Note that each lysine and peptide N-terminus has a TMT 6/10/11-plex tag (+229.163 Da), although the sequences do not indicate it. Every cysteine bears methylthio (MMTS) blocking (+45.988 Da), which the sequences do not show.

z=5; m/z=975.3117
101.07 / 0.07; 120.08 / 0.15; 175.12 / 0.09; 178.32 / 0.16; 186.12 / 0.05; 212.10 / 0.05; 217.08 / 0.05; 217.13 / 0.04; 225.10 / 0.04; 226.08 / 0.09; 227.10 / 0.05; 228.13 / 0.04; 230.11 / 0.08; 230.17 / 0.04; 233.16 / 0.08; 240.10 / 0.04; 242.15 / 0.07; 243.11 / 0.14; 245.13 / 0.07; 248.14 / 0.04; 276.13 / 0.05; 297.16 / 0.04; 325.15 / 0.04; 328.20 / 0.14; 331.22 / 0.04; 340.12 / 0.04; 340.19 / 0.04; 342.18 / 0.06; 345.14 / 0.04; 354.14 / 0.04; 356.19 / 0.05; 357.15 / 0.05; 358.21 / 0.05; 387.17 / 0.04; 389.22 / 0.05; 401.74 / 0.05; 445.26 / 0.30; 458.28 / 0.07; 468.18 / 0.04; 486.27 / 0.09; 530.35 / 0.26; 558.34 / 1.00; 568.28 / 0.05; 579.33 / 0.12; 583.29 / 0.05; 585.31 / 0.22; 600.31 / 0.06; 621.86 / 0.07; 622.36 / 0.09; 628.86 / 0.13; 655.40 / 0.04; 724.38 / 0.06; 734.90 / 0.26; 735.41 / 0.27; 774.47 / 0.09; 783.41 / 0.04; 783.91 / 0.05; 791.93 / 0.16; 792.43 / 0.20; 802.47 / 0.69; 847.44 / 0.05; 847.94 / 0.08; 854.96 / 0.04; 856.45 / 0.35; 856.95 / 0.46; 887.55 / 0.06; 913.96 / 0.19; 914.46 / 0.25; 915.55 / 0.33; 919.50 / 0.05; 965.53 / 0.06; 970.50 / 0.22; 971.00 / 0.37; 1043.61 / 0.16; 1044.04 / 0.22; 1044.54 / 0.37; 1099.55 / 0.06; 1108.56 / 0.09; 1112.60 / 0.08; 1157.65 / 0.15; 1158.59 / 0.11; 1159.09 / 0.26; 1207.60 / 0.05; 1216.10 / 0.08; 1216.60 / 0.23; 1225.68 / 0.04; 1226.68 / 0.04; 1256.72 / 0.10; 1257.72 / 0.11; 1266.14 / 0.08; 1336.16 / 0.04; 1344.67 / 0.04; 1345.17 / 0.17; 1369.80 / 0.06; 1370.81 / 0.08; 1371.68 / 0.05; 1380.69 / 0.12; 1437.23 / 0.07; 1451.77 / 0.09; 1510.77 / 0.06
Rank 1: TNIPFLQNVLNNQQFLAGTVDTQFIDENPELFQLRPAQNR, very strong, 99%
Modifications: only the fixed ones
Formula: C215[13C]4H340N59[15N]O66
Intensity explained: 85%
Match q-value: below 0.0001
Identified fragments: 175.12 y1; 585.31 y5; 621.86 y10++; 734.90 y12++; 791.93 y13++; 856.45 y14++; 913.96 y15++; 970.50 y16++; 1044.04 y17++; 1158.59 y19++; 1216.10 y20++; 1344.67 y23++; 331.22 b1; 445.26 b2; 558.34 b3; 655.40 b4; 802.47 b5; 915.55 b6; 1043.61 b7; 1157.65 b8; 1256.72 b9; 1369.80 b10; 568.28 y5-NH3; 724.38 y6-NH3; 965.53 y8-NH3; 1112.60 y9-NH3; 1225.68 y10-NH3; 1451.77 y12-NH3; 783.41 y13-NH3++; 847.44 y14-H2O++; 847.94 y14-NH3++; 1099.55 y18-NH3++; 1207.60 y20-NH3++; 1336.16 y23-NH3++; 1371.68 y24-NH3++; 530.35 a3; 774.47 a5; 887.55 a6; 212.10 internal NP; 217.08 internal DT; 217.13 internal PF-CO; 227.10 internal PE; 228.13 internal NI; 230.11 internal TQ; 242.15 internal LQ; 243.11 internal QN; 245.13 internal PF; 248.14 internal QF-CO; 276.13 internal QF; 297.16 internal PAQ; 340.19 internal PEL; 342.18 internal QNV; 345.14 internal DTQ; 356.19 internal LQN; 357.15 internal NNQ; 358.21 internal IPF; 389.22 internal FLQ; 486.27 internal PFLQ; 600.31 internal PFLQN; 101.07 imm. Q; 120.08 imm. F; 230.17 cleaved tag; 622.36 y10++ M+1; 735.41 y12++ M+1; 783.91 y13-NH3++ M+1; 792.43 y13++ M+1; 856.95 y14++ M+1; 914.46 y15++ M+1; 971.00 y16++ M+1; 1044.54 y17++ M+1; 1159.09 y19++ M+1; 1216.60 y20++ M+1; 1226.68 y10-NH3 M+1; 1257.72 b9 M+1; 1370.81 b10 M+1

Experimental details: The analysed material came from Mus musculus. Sample details: strain: C57BL/6J; material: quadriceps muscle; extract: TiO2 phosphopeptide enrichment (acetyl-lysine flow-through); sex: female; mixed groups: young, aged, aged + Corylin, pooled reference. Protease used: trypsin. MS used: Orbitrap Fusion Lumos.